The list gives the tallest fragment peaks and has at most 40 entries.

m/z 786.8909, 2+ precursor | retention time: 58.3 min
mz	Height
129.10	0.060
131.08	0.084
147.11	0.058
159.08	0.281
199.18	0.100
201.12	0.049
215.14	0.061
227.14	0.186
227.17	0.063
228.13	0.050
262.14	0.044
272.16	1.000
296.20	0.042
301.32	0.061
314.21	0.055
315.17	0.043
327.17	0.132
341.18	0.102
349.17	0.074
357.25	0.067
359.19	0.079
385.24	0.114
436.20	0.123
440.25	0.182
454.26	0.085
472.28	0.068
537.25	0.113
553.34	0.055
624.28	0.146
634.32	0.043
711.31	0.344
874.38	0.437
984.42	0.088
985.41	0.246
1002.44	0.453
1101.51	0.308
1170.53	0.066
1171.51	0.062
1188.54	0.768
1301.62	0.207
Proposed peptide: SALLSVQYSSTSSDK
Probability: 99%
Molecular formula: C66H109N17O27
Calculated mass: 1571.7679 Da
Precursor error: -0.4 ppm
Protein's organism: Mus musculus
Neutral mass: 1571.767 Da
Peak annotations: 129.10: y1-H2O; 131.08: a2; 147.11: y1; 159.08: b2; 199.18: internal LL-CO; 201.12: internal LS; 227.17: internal LL; 228.13: internal VQ; 262.14: y2; 272.16: b3; 296.20: internal LLS-H2O; 314.21: internal LLS; 315.17: internal SVQ; 349.17: y3; 357.25: a4; 385.24: b4; 436.20: y4; 454.26: b5-H2O; 472.28: b5; 537.25: y5; 553.34: b6-H2O; 624.28: y6; 711.31: y7; 874.38: y8; 984.42: y9-H2O; 985.41: y9-NH3; 1002.44: y9; 1101.51: y10; 1170.53: y11-H2O; 1171.51: y11-NH3; 1188.54: y11; 1301.62: y12

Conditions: This one is from Mus musculus. The sample: strain: C57BL/10J; extract: SDS lysate, MED FASP LysC and trypsin digest. The proteins were cleaved with trypsin. Fragmentation was carried out by HCD, with Q Exactive HF as the instrument.